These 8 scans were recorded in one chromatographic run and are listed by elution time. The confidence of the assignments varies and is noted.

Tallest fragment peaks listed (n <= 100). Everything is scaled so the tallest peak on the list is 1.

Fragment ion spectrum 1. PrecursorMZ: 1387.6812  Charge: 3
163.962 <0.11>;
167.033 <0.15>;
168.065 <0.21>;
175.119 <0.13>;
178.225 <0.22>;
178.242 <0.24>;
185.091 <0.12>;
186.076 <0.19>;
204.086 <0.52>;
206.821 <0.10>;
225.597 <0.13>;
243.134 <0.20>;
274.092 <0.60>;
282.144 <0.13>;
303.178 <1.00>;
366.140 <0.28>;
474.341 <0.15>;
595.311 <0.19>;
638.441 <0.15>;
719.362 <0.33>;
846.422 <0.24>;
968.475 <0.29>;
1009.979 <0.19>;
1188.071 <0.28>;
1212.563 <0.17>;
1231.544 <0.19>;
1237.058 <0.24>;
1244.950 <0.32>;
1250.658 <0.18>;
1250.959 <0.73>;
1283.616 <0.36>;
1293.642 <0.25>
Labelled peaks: y2 = 303.178; y13^2 = 719.362; y9 = 968.475; y22-H3PO4^2 = 1188.071; y22^2 = 1237.058; b2 = 243.134; b6 = 595.311; internal PPS = 282.144; y1 = 175.119
Shortlist:
* LEAPPSPSLGSGLGSKPLPPYPTEPSS[Phospho]PERSPPSPATDQR: 40%
* LEAPPSPSLGSGLGSKPLPPYPTEPSSPERS[Phospho]PPSPATDQR: 5%
* LEAPPSPSLGSGLGSKPLPPYPTEPS[Phospho]SPERSPPSPATDQR: 5%
Positional isomers that this scan does not fully resolve.

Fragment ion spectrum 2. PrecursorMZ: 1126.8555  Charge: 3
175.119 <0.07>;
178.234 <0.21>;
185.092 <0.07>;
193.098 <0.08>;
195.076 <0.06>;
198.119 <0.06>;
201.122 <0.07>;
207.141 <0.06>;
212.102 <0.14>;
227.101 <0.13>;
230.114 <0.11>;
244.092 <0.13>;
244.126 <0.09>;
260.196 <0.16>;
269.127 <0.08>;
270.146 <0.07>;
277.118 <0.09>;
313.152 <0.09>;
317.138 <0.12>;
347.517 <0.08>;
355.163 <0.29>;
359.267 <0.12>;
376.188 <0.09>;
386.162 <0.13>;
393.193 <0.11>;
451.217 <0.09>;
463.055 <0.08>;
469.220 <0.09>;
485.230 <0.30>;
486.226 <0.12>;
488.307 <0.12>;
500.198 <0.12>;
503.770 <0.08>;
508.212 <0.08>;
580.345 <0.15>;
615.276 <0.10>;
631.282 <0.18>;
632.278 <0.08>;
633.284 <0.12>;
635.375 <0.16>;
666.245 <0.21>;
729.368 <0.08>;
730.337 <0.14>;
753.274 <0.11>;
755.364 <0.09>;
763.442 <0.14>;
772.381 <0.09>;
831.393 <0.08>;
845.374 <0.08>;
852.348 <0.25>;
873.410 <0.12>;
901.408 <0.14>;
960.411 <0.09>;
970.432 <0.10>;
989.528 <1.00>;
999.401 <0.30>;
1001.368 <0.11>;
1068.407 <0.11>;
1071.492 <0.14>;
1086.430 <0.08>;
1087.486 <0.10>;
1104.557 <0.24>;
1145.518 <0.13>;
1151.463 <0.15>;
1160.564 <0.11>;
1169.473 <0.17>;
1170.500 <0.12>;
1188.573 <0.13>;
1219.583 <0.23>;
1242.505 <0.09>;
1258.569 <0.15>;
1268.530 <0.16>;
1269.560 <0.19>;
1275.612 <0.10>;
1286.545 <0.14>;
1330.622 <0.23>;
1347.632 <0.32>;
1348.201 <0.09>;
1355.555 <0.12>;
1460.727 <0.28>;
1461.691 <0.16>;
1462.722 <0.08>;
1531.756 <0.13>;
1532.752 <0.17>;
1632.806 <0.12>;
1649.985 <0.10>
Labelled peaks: y8 = 989.528; y11 = 1347.632; b4-H3PO4 = 485.230; b8 = 999.401; internal PEQ = 355.163; y12 = 1460.727; b7-H2O = 852.348; y9 = 1104.557; y10 = 1219.583; y11-NH3 = 1330.622; b5-H2O = 666.245; b10-H2O = 1169.473; y13 iso1 = 1532.752; y5 = 635.375; b11-H2O = 1268.530; y2 = 260.196; internal PEQFEV = 730.337; y6 = 763.442; internal TQ-H2O = 212.102; b20-H2O^2 = 1071.492; b11 = 1286.545; b8-H3PO4 = 901.408; internal PE = 227.101; internal QD = 244.092; b11-H3PO4 = 1188.573; b3-H3PO4 = 386.162; y13 = 1531.756; b12-H2O = 1355.555; y3 = 359.267; y14 = 1632.806; b8^2 = 500.198; y4 = 488.307; b2 = 317.138; internal TQ = 230.114; b9-H2O = 1068.407; b6-H2O = 753.274; b12-H3PO4 = 1275.612; internal FE = 277.118; b7-H3PO4 = 772.381; internal FEV = 376.188; b8-H3PO4^2 = 451.217; b9 = 1086.430; internal VT = 201.122
Shortlist:
* RC[Carbamidomethyl]S[Phospho]VTSVESTVSSGTQTAIQDDPEQFEVIK: 95%
Elemental formula: C137H225N38O57PS | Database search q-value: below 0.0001

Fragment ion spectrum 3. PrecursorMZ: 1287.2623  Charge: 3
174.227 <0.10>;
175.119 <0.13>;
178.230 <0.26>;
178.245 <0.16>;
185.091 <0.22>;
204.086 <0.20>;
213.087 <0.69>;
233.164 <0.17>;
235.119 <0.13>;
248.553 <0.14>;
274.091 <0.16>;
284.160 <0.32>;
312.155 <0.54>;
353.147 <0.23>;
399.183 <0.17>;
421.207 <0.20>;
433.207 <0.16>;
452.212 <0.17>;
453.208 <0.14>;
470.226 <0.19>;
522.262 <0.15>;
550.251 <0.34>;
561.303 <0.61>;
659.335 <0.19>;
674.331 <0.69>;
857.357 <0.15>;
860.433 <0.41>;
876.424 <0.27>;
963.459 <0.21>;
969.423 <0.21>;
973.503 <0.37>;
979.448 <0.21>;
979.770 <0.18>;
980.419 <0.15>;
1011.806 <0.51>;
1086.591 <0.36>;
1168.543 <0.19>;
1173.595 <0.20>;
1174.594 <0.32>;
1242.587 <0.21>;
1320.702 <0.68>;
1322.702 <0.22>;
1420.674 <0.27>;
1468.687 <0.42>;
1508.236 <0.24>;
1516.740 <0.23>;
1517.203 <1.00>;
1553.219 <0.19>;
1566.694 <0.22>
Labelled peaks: y28^2 = 1517.203; y5 = 674.331; y11 = 1320.702; internal PDV = 312.155; y7 = 860.433; y8 = 973.503; y9 = 1086.591; internal PPPEE = 550.251; internal SVP = 284.160; y29-H3PO4^2 = 1516.740; internal PPPE = 421.207; internal PDVSA = 470.226; b6 = 659.335; internal PDVS = 399.183; a2 = 233.164; y1 = 175.119
Shortlist:
* FLPDVSAPPPEEPHSDS[Phospho]EGAGSGAQPHLLSVPELC[Carbamidomethyl]R: 30%
* FLPDVSAPPPEEPHS[Phospho]DSEGAGSGAQPHLLSVPELC[Carbamidomethyl]R: 25%
* FLPDVSAPPPEEPHSDSEGAGS[Phospho]GAQPHLLSVPELC[Carbamidomethyl]R: 25%
* FLPDVS[Phospho]APPPEEPHSDSEGAGSGAQPHLLSVPELC[Carbamidomethyl]R: 5%
Positional isomers that this scan does not fully resolve.

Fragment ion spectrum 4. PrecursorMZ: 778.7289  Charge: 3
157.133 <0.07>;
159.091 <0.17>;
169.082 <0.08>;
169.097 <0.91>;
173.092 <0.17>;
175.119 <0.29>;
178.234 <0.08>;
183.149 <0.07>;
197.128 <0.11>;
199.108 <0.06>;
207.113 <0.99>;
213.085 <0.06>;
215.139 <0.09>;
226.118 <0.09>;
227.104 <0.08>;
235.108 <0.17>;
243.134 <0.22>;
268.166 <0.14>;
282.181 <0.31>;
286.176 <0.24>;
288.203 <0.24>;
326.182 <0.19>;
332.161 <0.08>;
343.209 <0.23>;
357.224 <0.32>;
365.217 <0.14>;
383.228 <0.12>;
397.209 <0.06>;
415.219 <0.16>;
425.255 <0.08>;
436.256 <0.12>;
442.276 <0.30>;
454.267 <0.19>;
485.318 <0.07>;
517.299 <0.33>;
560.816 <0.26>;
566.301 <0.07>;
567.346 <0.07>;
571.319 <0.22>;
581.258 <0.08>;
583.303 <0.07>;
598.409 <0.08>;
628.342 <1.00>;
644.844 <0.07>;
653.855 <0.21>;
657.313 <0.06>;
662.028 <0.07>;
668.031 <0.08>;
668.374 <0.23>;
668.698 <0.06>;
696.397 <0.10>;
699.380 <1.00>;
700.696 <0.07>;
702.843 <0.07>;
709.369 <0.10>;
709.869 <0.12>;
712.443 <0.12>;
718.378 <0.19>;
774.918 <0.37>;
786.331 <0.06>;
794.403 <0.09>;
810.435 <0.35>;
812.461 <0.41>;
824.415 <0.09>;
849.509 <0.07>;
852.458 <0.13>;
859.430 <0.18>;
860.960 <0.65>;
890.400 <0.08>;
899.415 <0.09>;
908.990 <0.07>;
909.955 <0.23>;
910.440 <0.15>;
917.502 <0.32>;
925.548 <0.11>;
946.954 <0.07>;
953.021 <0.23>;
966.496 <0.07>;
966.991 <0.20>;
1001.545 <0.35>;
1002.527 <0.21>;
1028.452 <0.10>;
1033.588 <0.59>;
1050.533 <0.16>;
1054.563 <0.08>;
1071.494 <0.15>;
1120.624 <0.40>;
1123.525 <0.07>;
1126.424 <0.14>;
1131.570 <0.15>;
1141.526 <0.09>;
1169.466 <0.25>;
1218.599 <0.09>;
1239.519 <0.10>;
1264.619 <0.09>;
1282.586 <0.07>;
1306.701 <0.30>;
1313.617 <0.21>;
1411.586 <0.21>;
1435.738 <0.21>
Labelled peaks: a2 = 207.113; internal PA = 169.097; y15-H3PO4^2 = 860.960; y9-H3PO4 = 1033.588; y10-H3PO4 = 1120.624; y13-H3PO4^2 = 774.918; y18-H3PO4^2 = 1001.545; y6 = 810.435; y9-H3PO4^2 = 517.299; y3-H3PO4 = 357.224; y16-H3PO4^2 = 917.502; internal PAI = 282.181; y11-H3PO4 = 1306.701; y1 = 175.119; y10-H3PO4^2 = 560.816; internal AIT = 286.176; y2 = 288.203; y17-H3PO4^2 = 953.021; y15^2 = 909.955; internal LE = 243.134; y11-H3PO4^2 = 653.855; y12-H3PO4 = 1435.738; y12-H3PO4^2 = 718.378; internal PAITA = 454.267; y14^2 = 859.430; internal TA = 173.092; W immonium = 159.091; b2 = 235.108; y18^2 = 1050.533; internal TALE = 415.219; y9 = 1131.570; internal AIT-H2O = 268.166; internal PAIT = 383.228; y6-H3PO4 = 712.443; internal IT-H2O = 197.128; y10 = 1218.599; internal IT = 215.139; b3 = 332.161; y7-H3PO4^2 = 425.255; y5-H3PO4 = 598.409; y11^2 = 702.843; y18^3 = 700.696; y4 = 583.303; y16^2 = 966.496; y4-H3PO4 = 485.318; y7-H3PO4 = 849.509; y6-NH3^2 = 397.209
Shortlist:
* SFPAITALEWSPSHNLKS[Phospho]LR: 99%
Elemental formula: C103H161N28O32P | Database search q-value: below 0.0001

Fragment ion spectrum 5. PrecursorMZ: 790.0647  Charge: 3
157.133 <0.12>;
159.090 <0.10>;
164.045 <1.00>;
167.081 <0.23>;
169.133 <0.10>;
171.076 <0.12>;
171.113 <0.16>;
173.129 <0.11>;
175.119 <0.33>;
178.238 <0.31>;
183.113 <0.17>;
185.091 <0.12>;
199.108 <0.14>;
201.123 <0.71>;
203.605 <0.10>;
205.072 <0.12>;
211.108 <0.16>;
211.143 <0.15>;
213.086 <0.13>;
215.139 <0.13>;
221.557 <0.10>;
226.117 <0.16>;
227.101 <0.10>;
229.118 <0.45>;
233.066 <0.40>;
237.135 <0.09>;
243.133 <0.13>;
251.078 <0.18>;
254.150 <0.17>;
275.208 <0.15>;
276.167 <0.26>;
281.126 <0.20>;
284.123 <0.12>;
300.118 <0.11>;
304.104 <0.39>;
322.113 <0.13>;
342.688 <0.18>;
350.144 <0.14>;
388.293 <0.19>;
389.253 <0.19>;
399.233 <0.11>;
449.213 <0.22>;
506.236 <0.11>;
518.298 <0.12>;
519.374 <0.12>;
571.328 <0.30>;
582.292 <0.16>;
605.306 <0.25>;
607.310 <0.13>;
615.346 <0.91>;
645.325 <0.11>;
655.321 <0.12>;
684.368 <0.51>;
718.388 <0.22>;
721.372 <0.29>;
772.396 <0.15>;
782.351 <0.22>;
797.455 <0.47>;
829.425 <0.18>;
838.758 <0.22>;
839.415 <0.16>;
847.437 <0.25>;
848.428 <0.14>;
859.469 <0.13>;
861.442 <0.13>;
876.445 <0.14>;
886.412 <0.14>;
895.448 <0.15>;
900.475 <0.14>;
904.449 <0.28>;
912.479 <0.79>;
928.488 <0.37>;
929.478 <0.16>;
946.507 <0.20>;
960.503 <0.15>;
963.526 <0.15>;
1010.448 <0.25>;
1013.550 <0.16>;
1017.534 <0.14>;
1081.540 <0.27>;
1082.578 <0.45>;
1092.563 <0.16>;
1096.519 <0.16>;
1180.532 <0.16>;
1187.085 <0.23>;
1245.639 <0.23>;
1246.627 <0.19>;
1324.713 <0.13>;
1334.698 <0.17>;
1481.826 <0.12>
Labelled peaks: y5 = 615.346; y8-H3PO4 = 912.479; a2 = 201.123; y6-H3PO4 = 684.368; y7-H3PO4 = 797.455; b2 = 229.118; y10-H3PO4 = 1082.578; b9-H2O = 928.488; y1 = 175.119; y2 = 276.167; b8 = 847.437; internal PDHVGV = 605.306; y8 = 1010.448; b12 = 1245.639; internal PDHV = 449.213; y6 = 782.351; b9 = 946.507; y3 = 389.253; y6-H3PO4^2 = 342.688; b8-H2O = 829.425; b2-H2O = 211.108; y15^2 = 839.415; b7-H2O = 772.396; internal PDH = 350.144; y12-H3PO4 = 1324.713; y4 = 518.298; y7-H3PO4^2 = 399.233; internal PDHVG = 506.236
Shortlist:
* EVLPDHVGVLEGIDLS[Phospho]PEITR: 99%
Elemental formula: C101H167N26O37P | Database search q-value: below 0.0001

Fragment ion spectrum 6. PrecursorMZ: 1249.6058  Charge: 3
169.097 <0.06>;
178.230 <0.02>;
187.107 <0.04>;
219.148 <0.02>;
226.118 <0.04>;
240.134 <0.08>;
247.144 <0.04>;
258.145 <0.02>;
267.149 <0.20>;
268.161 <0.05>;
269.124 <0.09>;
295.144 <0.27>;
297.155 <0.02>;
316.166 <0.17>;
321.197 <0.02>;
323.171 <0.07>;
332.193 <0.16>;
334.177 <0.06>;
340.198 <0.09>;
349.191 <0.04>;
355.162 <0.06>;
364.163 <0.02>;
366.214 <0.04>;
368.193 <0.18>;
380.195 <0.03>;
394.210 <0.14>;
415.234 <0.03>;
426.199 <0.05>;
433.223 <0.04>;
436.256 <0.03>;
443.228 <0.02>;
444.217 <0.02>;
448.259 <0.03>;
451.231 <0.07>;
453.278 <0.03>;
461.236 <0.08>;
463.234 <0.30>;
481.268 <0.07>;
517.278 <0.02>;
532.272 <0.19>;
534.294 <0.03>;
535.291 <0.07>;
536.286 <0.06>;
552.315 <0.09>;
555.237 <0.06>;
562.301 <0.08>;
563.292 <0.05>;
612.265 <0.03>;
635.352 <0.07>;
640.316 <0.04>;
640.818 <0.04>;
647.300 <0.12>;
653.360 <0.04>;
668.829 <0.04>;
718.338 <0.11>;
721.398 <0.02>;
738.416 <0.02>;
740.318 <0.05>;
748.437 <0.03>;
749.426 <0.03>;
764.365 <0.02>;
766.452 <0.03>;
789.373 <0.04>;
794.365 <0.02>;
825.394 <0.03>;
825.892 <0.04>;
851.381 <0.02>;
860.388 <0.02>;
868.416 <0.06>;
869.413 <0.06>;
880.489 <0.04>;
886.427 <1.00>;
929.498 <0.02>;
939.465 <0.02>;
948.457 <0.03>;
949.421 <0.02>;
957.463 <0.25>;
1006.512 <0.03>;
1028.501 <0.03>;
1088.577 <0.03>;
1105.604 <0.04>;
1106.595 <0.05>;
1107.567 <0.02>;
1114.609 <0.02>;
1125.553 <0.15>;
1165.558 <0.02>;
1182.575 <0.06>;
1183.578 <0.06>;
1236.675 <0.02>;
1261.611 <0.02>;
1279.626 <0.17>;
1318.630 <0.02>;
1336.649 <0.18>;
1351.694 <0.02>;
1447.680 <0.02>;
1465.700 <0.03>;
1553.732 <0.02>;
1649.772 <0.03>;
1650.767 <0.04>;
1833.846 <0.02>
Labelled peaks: y9 = 886.427; b4-H2O = 463.234; b2 = 295.144; y10 = 957.463; a2 = 267.149; y5 = 532.272; internal VPGN = 368.193; y15 = 1336.649; internal FVS-H2O = 316.166; y14 = 1279.626; y3 = 332.193; y12 = 1125.553; b3 = 394.210; y6 = 647.300; y7 = 718.338; internal PGNVLA = 552.315; internal PGN = 269.124; y4 = 461.236; b5-H2O = 562.301; internal PAA = 240.134; internal PGPA = 323.171; y13 iso1 = 1183.578; y13 = 1182.575; y9-H2O iso1 = 869.413; y9-H2O = 868.416; internal FVS = 334.177; internal PA = 169.097; internal PAAD = 355.162; internal PAADA = 426.199; internal FV = 247.144; y14^2 iso1 = 640.818; y18^2 iso1 = 825.892; y8 = 789.373; y14^2 = 640.316; y18 iso1 = 1650.767; internal VS = 187.107; y15^2 = 668.829; internal GPA = 226.118; a3 = 366.214; y18 = 1649.772; y11 = 1028.501; y16 = 1465.700; y18^2 = 825.394; y16-H2O = 1447.680; internal GPAA = 297.155; internal FV-CO = 219.148; y4-H2O = 443.228; y2-NH3 = 258.145; y13-NH3 = 1165.558; y14-H2O = 1261.611; y15-H2O = 1318.630
Shortlist:
* FFVSVPGNVLATLNGSVLDS[Phospho]PSEGPGPAAPAADAEGQK: 50%
* FFVSVPGNVLAT[Phospho]LNGSVLDSPSEGPGPAAPAADAEGQK: 25%
* FFVSVPGNVLATLNGS[Phospho]VLDSPSEGPGPAAPAADAEGQK: 15%
* FFVS[Phospho]VPGNVLATLNGSVLDSPSEGPGPAAPAADAEGQK: 10%
Positional isomers that this scan does not fully resolve.

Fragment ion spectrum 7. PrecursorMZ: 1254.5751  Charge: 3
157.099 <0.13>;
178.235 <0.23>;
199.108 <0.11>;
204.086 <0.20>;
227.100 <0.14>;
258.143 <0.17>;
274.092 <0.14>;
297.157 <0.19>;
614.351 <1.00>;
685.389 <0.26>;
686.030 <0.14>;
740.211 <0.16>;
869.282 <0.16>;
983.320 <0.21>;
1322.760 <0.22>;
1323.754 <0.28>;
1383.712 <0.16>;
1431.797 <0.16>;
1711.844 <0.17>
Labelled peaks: y5 = 614.351; y13 iso1 = 1323.754; y6 = 685.389; y13 = 1322.760; b8 = 983.320; y2-NH3 = 258.143; b6 = 740.211; b7 = 869.282; internal VG = 157.099
Shortlist:
* ARDS[Phospho]DDENGPDDEDAVASAVGC[Carbamidomethyl]LGPLSGLLAPELQK: 40%
* ARDSDDENGPDDEDAVAS[Phospho]AVGC[Carbamidomethyl]LGPLSGLLAPELQK: 20%
Positional isomers that this scan does not fully resolve.

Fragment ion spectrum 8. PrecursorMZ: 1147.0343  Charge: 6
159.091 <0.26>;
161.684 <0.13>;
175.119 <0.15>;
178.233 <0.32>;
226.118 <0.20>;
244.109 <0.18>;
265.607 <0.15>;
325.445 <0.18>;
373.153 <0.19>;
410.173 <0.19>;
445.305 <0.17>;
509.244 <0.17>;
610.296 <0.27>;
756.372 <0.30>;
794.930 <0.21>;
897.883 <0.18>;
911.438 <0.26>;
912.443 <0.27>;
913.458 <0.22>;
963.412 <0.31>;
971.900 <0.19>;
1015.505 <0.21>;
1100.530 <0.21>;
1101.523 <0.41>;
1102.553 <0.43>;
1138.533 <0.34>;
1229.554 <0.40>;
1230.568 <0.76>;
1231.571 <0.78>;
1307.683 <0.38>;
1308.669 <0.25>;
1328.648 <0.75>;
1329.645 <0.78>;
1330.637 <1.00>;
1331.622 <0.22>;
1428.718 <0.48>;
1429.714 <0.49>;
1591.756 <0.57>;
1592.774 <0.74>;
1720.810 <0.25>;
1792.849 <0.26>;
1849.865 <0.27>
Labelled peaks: nothing assigned
Shortlist: no reliable match

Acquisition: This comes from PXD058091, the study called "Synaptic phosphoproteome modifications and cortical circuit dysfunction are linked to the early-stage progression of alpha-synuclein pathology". Species of origin: Mus musculus. Mice were injected in the cortex or striatum with mouse alpha-synuclein preformed fibrils (PFFs) or monomeric alpha-synuclein as control to model early synucleinopathy. Phosphoproteomics of sensorimotor cortex homogenates 3 months post-injection compares PFF- versus monomer-injected animals for each injection site. Proteins were cut into peptides with trypsin. Measured on Orbitrap Fusion Lumos (HCD).